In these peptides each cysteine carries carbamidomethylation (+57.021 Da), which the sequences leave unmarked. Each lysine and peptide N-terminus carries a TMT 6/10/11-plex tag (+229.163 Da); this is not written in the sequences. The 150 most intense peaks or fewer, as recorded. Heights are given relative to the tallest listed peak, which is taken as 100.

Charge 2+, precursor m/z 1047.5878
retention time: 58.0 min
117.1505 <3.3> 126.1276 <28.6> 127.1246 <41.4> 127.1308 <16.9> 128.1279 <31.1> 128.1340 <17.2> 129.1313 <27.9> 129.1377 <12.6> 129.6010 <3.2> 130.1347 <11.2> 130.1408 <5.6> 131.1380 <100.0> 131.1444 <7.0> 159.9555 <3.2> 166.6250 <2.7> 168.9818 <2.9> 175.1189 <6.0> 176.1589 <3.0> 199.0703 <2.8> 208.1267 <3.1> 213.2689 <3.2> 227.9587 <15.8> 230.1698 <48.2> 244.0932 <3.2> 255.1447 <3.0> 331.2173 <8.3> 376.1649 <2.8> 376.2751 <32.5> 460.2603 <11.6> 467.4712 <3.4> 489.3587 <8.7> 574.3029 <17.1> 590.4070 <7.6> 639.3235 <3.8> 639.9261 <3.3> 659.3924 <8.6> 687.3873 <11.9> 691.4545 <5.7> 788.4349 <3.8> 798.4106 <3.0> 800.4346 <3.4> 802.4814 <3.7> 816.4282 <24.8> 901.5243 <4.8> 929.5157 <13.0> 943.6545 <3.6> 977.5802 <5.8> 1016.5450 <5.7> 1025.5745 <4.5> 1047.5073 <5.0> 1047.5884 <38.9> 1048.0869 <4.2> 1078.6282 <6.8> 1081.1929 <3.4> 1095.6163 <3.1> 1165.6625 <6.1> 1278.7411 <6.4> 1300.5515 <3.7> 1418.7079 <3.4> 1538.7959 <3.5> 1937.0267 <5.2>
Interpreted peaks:
y1: 376.2751
y2: 489.3587
y3: 590.4070
y4: 691.4545
y7: 977.5802
y8: 1078.6282
y9: 1165.6625
y10: 1278.7411
b1: 331.2173
b2: 460.2603
b3: 574.3029
b4: 687.3873
b5: 816.4282
b6: 929.5157
b7: 1016.5450
y5-NH3: 802.4814
a4: 659.3924
a5: 788.4349
a6: 901.5243
precursor²⁺: 1047.5884
EN internal: 244.0932
tag ion: 230.1698
tag reporter: 126.1276
tag reporter: 127.1246
tag reporter: 127.1308
tag reporter: 128.1279
tag reporter: 128.1340
tag reporter: 129.1313
tag reporter: 129.1377
tag reporter: 130.1347
tag reporter: 130.1408
tag reporter: 131.1380
tag reporter: 131.1444
precursor²⁺ M+1: 1048.0869
Plausible peptides:
* TENLELSTGTQTTIK (very high, 99%)
Error: -0.5 ppm
Backbone bonds with an ion: 12 of 14
Protein match: Restin homolog (CLIP-190, Q9VJE5)
Position in protein: 1069-1083

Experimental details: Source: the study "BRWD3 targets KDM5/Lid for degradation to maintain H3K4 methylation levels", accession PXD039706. Source organism: Drosophila melanogaster. The sample: material: embryos; time: 18-24 h after egg laying; extract: anti-HA immunoprecipitation; mixed conditions: BRWD3-HA IP and Oregon-R control IP, 3 replicates each. Protease for the digest: trypsin. Fragmentation was carried out by HCD, with Orbitrap Fusion as the instrument.